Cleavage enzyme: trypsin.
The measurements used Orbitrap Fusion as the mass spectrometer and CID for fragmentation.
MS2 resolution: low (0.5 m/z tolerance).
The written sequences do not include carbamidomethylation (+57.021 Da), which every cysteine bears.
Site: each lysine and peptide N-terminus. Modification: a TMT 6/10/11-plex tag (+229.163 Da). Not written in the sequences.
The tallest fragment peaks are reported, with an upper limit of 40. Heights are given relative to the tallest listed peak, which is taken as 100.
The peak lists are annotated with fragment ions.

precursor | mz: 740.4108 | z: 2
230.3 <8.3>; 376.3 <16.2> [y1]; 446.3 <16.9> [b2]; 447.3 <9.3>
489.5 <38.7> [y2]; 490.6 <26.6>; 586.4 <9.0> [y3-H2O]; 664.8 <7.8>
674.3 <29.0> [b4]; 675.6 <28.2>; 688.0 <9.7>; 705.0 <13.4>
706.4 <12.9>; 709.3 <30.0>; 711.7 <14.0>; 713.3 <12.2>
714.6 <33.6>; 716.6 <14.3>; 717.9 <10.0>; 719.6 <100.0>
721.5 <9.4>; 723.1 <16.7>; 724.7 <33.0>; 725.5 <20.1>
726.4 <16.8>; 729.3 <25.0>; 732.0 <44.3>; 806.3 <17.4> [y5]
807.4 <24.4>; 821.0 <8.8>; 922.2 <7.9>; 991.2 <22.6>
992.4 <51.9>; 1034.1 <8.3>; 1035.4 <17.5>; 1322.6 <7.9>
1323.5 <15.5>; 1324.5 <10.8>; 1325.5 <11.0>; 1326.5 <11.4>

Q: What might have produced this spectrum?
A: TDLDAMDIK, very high